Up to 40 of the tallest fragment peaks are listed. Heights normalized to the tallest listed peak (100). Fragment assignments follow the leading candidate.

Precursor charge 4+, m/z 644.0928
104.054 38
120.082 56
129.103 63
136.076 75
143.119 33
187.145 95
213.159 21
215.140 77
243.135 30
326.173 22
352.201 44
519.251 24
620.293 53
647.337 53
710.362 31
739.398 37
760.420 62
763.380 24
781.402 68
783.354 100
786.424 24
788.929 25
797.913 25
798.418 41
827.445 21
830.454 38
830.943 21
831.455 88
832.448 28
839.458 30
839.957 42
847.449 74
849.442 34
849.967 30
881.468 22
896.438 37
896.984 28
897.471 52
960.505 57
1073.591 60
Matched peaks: Imm-F at 120.08, y1-18 at 129.10, Imm-Y at 136.08, y4 at 519.25, y5 at 620.29, b6 at 710.36, b13^2 at 739.40, b7-18 at 763.38, b7 at 781.40, y6 at 783.35, b14^2 at 788.93, y13^2 at 797.91, y13^2 13C at 798.42, b15-18^2 at 830.45, b15-17^2 at 830.94, b15^2 at 839.46, b15^2 13C at 839.96, y14^2 at 847.45, y7 at 896.44, y15^2 at 896.98
Likeliest peptide: FKSEFAAVVDRVQVTIYTDEQK [0.90]
Monoisotopic mass: 2572.3173 Da; Error: +9.6 ppm; Bond coverage: 10 of 21; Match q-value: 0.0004; Measured neutral mass: 2572.342 Da; Residues the ladder does not order: F1-A6, D10-Q13, D19-K22
Probably co-isolated: TLLEALEITER, 2+, precursor 644.37. Ions: b2 at 215.14, y5 at 647.34, y6 at 760.42, y8 at 960.51, y9 at 1073.59

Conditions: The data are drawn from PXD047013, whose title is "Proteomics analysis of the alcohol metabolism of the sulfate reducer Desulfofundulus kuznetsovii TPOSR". Species of origin: Desulfofundulus sp. TPOSR. Experimental condition: strain: TPOSR (DSM 110707); genome: GCF_011393055.1; material: cells; treatment: lactate (20 mM) as electron donor; time: mid-exponential phase. Protease: trypsin. The fragmentation method was HCD, and the measurements were made on Orbitrap Exploris 480.